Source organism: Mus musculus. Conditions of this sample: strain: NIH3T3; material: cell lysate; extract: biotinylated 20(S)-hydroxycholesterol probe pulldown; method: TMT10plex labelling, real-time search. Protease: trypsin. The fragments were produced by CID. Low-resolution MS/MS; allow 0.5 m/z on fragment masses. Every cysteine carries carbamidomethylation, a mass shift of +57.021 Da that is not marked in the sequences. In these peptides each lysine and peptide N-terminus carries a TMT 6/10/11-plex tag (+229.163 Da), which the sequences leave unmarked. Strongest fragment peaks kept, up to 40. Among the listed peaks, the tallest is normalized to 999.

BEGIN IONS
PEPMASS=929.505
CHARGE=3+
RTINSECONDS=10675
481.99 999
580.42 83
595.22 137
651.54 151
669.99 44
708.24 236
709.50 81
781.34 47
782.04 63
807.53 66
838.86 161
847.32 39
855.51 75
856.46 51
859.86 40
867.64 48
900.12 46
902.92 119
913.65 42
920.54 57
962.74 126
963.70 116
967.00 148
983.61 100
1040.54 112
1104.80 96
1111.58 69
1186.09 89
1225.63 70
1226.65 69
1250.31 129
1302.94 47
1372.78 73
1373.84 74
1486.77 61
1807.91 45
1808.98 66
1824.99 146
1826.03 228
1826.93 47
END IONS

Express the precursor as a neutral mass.
(m/z − 1.00728) × 3 = 2785.493 Da.

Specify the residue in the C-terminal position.
R = arginine.

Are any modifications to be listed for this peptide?
None.

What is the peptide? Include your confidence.
1. LKFDPELLFNQQFQYQNR: 99%

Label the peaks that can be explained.
481.99 b4(2+); 708.24 b8(2+); 838.86 b10(2+); 651.54 b7(2+); 967.00 b12(2+); 1824.99 y14; 595.22 b6(2+); 962.74 b4; 902.92 b11(2+); 1040.54 b13(2+); 983.61 y7; 1186.09 b15(2+); 580.42 y4; 855.51 y6; 1373.84 y10 13C; 1372.78 y10; 1225.63 y9; 1111.58 y8; 856.46 y6 13C; 1807.91 y14-NH3

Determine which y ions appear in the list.
y4, y6, y7, y8, y9, y10 and y14.

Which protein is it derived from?
Prostaglandin G/H synthase 2 (Ptgs2, Q05769), residues 345 to 362.

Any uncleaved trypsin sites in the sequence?
1, on the C-terminal side of K2.